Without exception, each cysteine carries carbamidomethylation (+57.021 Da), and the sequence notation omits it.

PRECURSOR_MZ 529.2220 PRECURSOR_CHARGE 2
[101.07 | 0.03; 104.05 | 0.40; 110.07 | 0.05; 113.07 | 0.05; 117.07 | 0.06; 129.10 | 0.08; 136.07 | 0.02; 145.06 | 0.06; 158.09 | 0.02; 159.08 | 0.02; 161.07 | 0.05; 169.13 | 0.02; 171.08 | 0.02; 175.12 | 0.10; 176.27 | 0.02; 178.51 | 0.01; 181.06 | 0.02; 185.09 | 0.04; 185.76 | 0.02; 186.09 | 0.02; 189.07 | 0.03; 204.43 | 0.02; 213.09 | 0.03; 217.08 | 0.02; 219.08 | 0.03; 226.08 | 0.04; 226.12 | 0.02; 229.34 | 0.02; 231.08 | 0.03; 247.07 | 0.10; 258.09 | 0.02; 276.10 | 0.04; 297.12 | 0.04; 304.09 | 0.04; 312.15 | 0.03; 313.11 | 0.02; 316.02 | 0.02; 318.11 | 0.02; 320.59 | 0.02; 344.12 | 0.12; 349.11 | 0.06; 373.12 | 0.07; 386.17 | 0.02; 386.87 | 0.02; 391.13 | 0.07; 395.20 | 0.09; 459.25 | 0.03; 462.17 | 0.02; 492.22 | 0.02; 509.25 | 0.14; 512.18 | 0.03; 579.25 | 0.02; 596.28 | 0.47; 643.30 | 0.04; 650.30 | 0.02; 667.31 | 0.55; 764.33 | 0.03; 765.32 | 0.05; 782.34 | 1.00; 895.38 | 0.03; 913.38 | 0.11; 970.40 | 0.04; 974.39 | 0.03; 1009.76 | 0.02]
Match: SGMDASNGYR (prob. 0.99)
Modified residues: none | Chemical formula: C41H64N14O17S | Error: -0.0 ppm | Bonds covered: 8 of 9 | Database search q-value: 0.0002
Fragment annotation:
104.05,M immonium
117.07,a2
136.07,Y immonium
145.06,b2
158.09,y1-NH3
159.08,int. AS
161.07,int. GM-CO
175.12,y1
189.07,int. GM
219.08,int. MD-CO
247.07,int. MD
258.09,b3-H2O
276.10,b3
304.09,int. GMD
318.11,int. MDA
373.12,b4-H2O
391.13,b4
395.20,y3
462.17,b5
492.22,y4-NH3
509.25,y4
579.25,y5-NH3
596.28,y5
667.31,y6
764.33,y7-H2O
782.34,y7
895.38,y8-H2O
913.38,y8
970.40,y9

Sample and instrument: Experimental condition: material: cells. Cleaved with trypsin. Run on Orbitrap Fusion Lumos.